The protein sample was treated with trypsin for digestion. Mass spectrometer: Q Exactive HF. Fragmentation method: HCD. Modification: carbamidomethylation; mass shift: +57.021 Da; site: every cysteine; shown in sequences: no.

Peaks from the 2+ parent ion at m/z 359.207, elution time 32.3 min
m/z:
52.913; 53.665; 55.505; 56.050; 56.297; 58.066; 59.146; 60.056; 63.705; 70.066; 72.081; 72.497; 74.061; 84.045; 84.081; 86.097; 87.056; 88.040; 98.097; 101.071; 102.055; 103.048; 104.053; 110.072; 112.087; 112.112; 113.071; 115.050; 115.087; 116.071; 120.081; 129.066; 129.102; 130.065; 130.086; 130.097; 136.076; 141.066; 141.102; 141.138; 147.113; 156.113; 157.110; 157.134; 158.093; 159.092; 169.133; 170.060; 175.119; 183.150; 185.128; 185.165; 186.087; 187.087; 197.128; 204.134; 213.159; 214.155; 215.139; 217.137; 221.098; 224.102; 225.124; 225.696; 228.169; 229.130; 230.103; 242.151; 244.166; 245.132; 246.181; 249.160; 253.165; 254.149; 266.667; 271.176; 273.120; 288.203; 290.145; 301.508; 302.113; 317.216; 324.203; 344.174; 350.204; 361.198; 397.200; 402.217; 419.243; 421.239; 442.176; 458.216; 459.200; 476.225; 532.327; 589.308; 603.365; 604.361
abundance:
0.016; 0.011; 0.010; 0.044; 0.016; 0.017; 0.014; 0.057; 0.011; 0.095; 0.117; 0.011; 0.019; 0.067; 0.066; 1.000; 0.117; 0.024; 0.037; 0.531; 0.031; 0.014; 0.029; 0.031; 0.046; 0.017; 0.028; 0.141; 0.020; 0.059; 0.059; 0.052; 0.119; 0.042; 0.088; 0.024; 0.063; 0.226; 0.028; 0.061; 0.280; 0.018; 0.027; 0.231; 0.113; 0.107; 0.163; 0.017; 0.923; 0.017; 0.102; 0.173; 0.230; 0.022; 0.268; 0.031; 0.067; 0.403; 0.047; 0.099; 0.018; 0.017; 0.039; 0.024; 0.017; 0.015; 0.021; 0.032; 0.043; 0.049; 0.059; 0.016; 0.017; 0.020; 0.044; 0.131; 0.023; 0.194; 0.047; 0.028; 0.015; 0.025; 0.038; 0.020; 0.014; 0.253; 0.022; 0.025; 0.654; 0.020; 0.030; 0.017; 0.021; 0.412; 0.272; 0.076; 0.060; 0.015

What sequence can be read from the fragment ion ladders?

Neutral precursor mass: 716.399 Da, from m/z 359.207 at charge 2+.

y ions read from the C-terminal end; the starting point is water plus a proton (19.018):
y1 175.119: +156.101 = R
y2 288.203: +113.084 = L/I
y3 419.243: +131.040 = M
y4 532.327: +113.084 = L/I
y5 603.365: +71.038 = A
Difference between MH+ and the last y ion: 114.04 = tentatively N, or G + G

b-ion series, N-terminus onward, starting at 1.007 (a proton):
b 115.050: +114.043 = tentatively N, or G + G
b 186.087: +71.037 = A

That gives [gap 114.043]ALMLR; these steps do not settle the rest. Mass does not tell L from I, so L stands for either.

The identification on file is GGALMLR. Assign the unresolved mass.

GG weighs 114.043, for the gap of 114.043.
The peptide's calculated mass is 716.400 Da.

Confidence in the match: 95%
Matched peaks: {"y1": 175.12, "y2": 288.20, "y3": 419.24, "y4": 532.33, "y4^2": 266.67, "y5": 603.37, "b2": 115.05, "b3": 186.09, "y1-H2O": 157.11, "y2-NH3": 271.18, "y3-NH3": 402.22, "a2": 87.06, "a3": 158.09, "p-H2O^2": 350.20, "internal-GA-CO": 101.07, "internal-GA": 129.07, "internal-AL-CO": 157.13, "internal-AL": 185.13, "internal-LM-CO": 217.14, "internal-GAL": 242.15, "internal-LM": 245.13, "immonium L/I": 86.10, "immonium M": 104.05, "immonium R-NH3": 112.09}